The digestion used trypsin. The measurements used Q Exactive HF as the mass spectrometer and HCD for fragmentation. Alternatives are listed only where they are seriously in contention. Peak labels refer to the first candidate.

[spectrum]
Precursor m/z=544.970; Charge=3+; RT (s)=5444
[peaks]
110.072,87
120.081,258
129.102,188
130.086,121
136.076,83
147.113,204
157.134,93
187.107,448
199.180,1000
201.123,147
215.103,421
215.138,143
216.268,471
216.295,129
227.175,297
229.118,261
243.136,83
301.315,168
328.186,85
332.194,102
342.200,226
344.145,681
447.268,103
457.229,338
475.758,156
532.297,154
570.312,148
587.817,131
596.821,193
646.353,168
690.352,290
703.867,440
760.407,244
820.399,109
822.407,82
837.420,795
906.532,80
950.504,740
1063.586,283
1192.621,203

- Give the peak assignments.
    147.113 y1+ +K
  447.268 y4+ +RGS
  690.352 y6+ +NE
  837.420 y7+ +F
  950.504 y8+ +I
  475.758 y8++
  1063.586 y9+ +I
  532.297 y9++
  1192.621 y10+ +E
  596.821 y10++
  646.353 y11++ +V
  703.867 y12++ +D
  760.407 y13++ +L
  227.175 b2+ +IL
  342.200 b3+ +D
  570.312 b5+ +VE
  129.102 y1-H2O+
  130.086 y1-NH3+
  820.399 y7-NH3+
  587.817 y10-H2O++
  199.180 a2+
  187.107 int(DV-CO)
  201.123 int(LD-CO)
  215.103 int(DV)
  215.138 int(EI-CO)
  229.118 int(LD)
  243.136 int(EI)
  328.186 int(LDV)
  344.145 int(DVE)
  457.229 int(LDVE)
  120.081 imm F

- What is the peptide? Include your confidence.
  ILDVEIIFNERGSK
Assignment confidence: 0.99